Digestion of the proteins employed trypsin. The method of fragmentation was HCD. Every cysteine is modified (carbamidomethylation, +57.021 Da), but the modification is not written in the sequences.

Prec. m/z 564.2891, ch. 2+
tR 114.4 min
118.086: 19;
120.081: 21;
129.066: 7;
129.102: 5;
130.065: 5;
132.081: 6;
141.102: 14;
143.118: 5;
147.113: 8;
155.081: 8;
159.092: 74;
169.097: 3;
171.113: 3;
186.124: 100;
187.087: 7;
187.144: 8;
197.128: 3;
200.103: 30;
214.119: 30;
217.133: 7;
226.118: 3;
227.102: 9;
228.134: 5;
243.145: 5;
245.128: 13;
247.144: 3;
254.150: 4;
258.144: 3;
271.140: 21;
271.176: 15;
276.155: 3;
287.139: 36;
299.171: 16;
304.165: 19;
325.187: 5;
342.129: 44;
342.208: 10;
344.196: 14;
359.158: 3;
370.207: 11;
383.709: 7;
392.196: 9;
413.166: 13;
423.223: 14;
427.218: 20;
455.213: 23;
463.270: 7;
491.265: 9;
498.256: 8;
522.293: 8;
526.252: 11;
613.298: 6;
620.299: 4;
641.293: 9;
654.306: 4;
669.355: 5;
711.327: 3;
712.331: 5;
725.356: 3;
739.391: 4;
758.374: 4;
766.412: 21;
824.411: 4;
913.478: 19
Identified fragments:
m/z 118.09: y1
m/z 304.17: y2
m/z 758.37: y6
m/z 129.07: b2
m/z 200.10: b3
m/z 299.17: b4
m/z 370.21: b5
m/z 711.33: b8
m/z 824.41: b9
m/z 271.18: a4
m/z 228.13: int GAV
m/z 342.13: int PED
m/z 413.17: int APED
m/z 455.21: int PEDI
m/z 641.29: int PEDIW
m/z 159.09: W immonium
Best hit: AGAVAPEDIWV - secure
Molecular formula: C52H78N12O16; Calculated monoisotopic mass: 1126.5659 Da; Matched intensity: 36%; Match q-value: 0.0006; Neutral mass: 1126.564 Da; Specificity: one end was not made by the enzyme; Stretches of unproven order: A1-G2, P6-D8